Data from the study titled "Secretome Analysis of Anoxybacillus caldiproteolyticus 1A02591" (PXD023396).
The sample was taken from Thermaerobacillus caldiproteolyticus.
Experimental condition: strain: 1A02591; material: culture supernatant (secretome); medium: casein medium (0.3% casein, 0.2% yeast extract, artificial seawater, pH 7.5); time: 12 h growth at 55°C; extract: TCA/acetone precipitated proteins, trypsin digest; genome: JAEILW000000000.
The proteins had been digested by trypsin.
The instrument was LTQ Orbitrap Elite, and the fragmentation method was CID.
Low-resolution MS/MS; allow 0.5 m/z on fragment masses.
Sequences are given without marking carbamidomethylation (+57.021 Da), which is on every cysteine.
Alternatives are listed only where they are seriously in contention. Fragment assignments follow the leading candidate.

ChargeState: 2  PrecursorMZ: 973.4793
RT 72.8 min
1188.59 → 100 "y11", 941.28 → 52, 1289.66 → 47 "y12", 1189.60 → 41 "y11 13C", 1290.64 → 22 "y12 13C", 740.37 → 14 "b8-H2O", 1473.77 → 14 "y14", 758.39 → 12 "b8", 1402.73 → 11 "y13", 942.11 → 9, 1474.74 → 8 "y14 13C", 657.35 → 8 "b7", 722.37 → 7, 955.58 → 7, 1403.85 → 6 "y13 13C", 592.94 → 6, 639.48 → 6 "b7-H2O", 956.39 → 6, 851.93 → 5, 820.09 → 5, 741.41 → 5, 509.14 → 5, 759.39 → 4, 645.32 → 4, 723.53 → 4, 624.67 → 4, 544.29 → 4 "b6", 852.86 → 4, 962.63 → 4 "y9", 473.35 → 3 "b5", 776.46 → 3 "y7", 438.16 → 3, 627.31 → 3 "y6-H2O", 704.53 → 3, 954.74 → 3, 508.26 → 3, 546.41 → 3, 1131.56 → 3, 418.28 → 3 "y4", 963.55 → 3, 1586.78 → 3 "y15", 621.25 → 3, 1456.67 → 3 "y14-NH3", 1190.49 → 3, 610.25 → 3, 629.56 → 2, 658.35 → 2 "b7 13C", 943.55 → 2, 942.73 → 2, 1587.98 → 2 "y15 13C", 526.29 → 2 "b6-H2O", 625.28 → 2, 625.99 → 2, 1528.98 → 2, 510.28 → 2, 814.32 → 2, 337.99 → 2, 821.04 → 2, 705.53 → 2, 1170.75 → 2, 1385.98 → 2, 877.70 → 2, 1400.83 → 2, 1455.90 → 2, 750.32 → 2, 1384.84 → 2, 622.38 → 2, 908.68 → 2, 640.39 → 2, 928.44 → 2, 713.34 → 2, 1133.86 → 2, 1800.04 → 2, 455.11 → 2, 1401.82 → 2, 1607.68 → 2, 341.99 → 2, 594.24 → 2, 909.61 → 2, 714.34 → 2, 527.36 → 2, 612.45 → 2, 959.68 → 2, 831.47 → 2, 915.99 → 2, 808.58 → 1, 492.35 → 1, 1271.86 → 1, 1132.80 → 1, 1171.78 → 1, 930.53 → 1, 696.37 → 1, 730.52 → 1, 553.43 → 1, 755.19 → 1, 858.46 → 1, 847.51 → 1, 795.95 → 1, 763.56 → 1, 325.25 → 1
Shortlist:
- SSGQIALTPEGEMVQGDVK - 0.99
Modifications: none; Molecular formula: C81H136N22O31S; Calculated monoisotopic mass: 1944.9463 Da; Bond coverage: 8 of 18; Protein match: 2-iminobutanoate/2-iminopropanoate deaminase (HNR31_003520, A0A7V9Z9V0); Residues: 28-46; Organism: Thermaerobacillus caldiproteolyticus